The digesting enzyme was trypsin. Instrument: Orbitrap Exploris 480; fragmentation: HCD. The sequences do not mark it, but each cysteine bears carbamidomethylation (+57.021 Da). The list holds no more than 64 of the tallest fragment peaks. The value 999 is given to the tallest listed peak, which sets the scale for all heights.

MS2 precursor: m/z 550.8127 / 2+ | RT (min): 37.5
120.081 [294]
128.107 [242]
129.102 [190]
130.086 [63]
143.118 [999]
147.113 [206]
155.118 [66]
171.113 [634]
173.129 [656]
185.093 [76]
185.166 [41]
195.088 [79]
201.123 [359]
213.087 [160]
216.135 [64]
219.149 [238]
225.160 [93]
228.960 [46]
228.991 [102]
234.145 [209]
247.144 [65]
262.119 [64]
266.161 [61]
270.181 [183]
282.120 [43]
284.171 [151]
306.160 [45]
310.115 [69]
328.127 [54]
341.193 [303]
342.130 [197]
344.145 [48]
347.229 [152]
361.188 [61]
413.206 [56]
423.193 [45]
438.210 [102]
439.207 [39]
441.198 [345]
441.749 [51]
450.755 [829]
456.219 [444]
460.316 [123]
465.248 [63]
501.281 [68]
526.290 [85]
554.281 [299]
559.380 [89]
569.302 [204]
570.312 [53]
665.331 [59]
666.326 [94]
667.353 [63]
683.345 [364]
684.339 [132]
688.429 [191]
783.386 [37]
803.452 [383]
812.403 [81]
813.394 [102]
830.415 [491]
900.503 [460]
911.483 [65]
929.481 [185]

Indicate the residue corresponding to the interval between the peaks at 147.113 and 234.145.
The gap comes to 87.032. The residue that fits is serine (S), residue mass 87.032.

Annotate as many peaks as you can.
129.102 -> y1-H2O | 130.086 -> y1-NH3 | 147.113 -> y1 | 173.129 -> a2 | 201.123 -> b2 | 216.135 -> y2-H2O | 234.145 -> y2 | 270.181 -> a3 | 342.130 -> internal PDE | 344.145 -> internal DEV | 347.229 -> y3 | 413.206 -> b4 | 441.198 -> internal PDEV | 441.749 -> y8-H2O^2+ | 450.755 -> y8^2+ | 460.316 -> y4 | 501.281 -> y9^2+ | 554.281 -> internal PDEVI | 559.380 -> y5 | 688.429 -> y6 | 803.452 -> y7 | 900.503 -> y8

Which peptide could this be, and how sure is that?
VTPDEVIISK (confidence 99%)

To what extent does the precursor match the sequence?
The theoretical value, m/z 550.8135, yields a relative error of -1.5 ppm.

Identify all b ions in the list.
b2 and b4.

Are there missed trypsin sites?
No site was missed.

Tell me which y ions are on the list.
y1, y2, y3, y4, y5, y6, y7, y8 and y9.